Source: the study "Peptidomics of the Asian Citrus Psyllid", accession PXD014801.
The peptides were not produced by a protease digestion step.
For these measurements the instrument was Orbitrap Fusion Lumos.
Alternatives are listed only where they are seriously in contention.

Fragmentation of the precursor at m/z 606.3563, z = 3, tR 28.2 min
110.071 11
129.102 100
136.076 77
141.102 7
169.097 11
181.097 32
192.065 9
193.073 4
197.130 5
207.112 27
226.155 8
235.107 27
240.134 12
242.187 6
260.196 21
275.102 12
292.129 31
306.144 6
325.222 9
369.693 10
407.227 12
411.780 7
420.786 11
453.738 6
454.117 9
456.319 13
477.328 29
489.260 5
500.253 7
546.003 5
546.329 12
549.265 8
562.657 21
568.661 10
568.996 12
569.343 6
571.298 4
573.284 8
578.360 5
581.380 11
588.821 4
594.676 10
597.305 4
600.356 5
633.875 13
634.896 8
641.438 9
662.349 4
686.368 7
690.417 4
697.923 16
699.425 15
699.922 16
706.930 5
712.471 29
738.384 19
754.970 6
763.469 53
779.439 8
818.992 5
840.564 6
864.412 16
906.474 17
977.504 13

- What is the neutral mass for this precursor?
  Subtract 1.00728 from the m/z and multiply the result by 3: 1816.047 Da.

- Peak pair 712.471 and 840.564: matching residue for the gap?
  A residue mass of 128.095, that of lysine (K), matches the observed gap of 128.093.

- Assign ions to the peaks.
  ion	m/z
y2 +KI	260.196
y4 +PV	456.319
y6 +GK	641.438
y7 +A	712.471
y8 +K	840.564
y8^2	420.786
y9^2 +L	477.328
y11^2 +SD	578.360
y12^2 +L	634.896
y13^2 +E	699.425
y14^2 +K	763.469
b2 +YQ	292.129
b4 +KE	549.265
b5 +L	662.349
b7 +SD	864.412
b8 +L	977.504
b10^2 +KA	588.821
b14^2	779.439
y2-H2O	242.187
y11-H2O^2	569.343
y13-H2O^2	690.417
y15-NH3^2	818.992
b2-NH3	275.102
parent-H2O^3	600.356
int(PV)	197.130
int(KP)	226.155
int(KPV)	325.222
immonium Y	136.076
y13^2 iso1	699.922

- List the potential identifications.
  YQKELSDLKAGKPVKI, 99%